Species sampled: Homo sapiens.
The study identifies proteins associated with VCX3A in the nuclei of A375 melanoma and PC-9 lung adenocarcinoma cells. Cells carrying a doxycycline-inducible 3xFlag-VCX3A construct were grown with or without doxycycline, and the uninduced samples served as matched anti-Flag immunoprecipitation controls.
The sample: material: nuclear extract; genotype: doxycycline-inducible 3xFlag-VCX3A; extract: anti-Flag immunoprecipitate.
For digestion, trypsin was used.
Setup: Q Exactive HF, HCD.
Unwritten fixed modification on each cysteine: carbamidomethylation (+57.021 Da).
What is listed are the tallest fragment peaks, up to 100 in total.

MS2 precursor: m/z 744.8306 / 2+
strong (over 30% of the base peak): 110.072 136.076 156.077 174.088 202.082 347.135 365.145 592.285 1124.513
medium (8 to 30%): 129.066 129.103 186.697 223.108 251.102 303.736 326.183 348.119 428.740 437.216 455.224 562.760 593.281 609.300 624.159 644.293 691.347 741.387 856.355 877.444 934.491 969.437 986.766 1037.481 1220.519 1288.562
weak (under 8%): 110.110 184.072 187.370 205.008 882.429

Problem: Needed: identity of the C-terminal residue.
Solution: Histidine [H].

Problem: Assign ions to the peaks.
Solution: 110.072 is immonium H, 136.076 is immonium Y, 156.077 is y1, 174.088 is a2, 184.072 is b2-H2O, 202.082 is b2, 223.108 is int(SY-CO), 251.102 is int(SY), 326.183 is y3, 347.135 is b3-H2O, 348.119 is b3-NH3, 365.145 is b3, 437.216 is y4-H2O, 455.224 is y4, 562.760 is y10++, 592.285 is y5, 644.293 is y11++, 691.347 is y6, 877.444 is y8, 1037.481 is y9, 1124.513 is y10

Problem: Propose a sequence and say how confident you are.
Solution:
  NSYSCSVVHEGLH, probability 99%

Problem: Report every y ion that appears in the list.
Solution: y1, y3, y4, y5, y6, y8, y9, y10 and y11.